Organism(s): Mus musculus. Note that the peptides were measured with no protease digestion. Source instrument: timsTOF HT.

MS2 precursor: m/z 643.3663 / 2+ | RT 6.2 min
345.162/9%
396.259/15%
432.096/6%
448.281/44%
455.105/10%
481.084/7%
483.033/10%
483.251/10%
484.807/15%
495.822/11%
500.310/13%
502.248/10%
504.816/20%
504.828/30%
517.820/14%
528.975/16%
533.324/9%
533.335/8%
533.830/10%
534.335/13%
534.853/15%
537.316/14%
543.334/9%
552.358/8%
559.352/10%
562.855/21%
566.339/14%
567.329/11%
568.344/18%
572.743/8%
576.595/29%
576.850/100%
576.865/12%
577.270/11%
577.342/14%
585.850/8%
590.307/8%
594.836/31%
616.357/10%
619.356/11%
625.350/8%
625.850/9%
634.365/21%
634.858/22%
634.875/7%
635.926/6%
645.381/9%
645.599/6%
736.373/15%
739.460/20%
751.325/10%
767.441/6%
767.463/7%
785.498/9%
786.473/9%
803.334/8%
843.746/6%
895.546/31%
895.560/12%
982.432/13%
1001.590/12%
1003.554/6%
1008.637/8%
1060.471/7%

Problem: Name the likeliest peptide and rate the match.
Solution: PGKLRSGAKLGSD
Probability correct: 0.99
Other candidates: none in contention

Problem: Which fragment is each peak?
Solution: 590.307 y6 | 1003.554 y10 | 566.339 y11++ +K | 594.836 y12++ +G | 396.259 b4 | 552.358 b5 +R | 767.463 b8 +SGA | 895.546 b9 +K | 448.281 b9++ | 1008.637 b10 +L | 504.816 b10++ | 533.335 b11++ +G | 576.850 b12++ +S | 502.248 y5-NH3 | 495.822 b10-H2O++ | 568.344 b12-NH3++ | 739.460 a8 | 634.365 p-H2O++ | 634.858 p-NH3++